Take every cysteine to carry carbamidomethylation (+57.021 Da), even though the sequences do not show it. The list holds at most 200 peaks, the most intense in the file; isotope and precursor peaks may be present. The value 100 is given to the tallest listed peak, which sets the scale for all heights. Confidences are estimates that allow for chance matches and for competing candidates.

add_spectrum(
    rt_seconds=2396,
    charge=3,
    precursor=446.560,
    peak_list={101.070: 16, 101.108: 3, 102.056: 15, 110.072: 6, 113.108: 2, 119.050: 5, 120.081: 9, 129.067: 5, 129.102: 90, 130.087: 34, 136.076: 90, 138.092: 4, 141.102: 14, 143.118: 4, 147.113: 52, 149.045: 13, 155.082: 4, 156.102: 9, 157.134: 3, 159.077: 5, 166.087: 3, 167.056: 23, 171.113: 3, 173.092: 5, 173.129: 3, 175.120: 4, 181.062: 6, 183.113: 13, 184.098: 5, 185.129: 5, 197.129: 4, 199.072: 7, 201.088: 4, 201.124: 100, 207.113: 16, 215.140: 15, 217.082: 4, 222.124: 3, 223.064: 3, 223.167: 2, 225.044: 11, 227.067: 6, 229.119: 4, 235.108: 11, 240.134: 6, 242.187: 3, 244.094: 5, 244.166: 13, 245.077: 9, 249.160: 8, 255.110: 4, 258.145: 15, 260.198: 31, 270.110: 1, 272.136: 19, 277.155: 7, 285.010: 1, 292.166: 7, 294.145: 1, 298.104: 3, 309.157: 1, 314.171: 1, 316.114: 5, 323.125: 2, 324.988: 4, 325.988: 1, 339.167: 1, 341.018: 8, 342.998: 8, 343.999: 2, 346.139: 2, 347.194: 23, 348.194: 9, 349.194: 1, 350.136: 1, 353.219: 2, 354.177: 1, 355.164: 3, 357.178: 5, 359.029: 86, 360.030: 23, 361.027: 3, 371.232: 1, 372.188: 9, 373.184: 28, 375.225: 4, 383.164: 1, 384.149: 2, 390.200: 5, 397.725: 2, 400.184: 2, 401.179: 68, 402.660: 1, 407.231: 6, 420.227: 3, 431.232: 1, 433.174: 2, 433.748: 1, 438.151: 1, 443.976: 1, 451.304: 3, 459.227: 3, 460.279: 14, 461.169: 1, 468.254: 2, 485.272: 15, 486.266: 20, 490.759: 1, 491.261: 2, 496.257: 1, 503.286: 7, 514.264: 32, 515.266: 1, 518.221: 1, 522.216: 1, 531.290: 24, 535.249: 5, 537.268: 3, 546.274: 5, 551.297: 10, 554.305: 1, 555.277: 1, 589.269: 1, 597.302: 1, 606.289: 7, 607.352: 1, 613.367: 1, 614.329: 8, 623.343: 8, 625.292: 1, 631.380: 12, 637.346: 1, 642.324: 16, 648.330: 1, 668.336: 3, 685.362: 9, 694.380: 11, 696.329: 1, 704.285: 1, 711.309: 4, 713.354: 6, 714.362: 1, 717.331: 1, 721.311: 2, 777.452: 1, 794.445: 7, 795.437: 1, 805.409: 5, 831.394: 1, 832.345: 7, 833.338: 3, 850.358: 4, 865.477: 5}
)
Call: DLEDAYKQDLK
Estimated confidence: very strong
Modified residues: none
Molecular formula: C58H92N14O22
Calculated mass: 1336.6511 Da
Bonds covered: 9 of 10
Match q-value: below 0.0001
Order not fixed by the main ion series: D1-L2
Annotation:
ion	m/z
Q immonium	101.070
K immonium	101.108
E immonium	102.056
y1-H2O	129.102
y1-NH3	130.087
Y immonium	136.076
y1	147.113
a2	201.124
b2	229.119
y2-H2O	242.187
y2	260.198
int EDA-H2O	298.104
int EDA	316.114
int DAY	350.136
int QDL	357.178
int KQD	372.188
y3	375.225
y6 2+	397.725
int YKQ	420.227
y4-H2O	485.272
y8 2+	490.759
int AYKQ	491.261
y4	503.286
int YKQD	535.249
y9-H2O 2+	546.274
y9 2+	555.277
y5-H2O	613.367
y5	631.380
y6	794.445
y7	865.477
Probable co-eluting peptide: RDELQAYLAEK, 3+, precursor 445.90. Ions: b2 272.136, y3 347.194, b3 401.179, y4 460.279, b4 514.264, y5 623.343, b5 642.324, y6 694.380

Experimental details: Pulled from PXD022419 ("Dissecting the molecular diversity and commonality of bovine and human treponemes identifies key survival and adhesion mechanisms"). Experimental condition: material: cell pellet. The proteins had been digested by trypsin. The mass spectrometer used for acquisition was Q Exactive.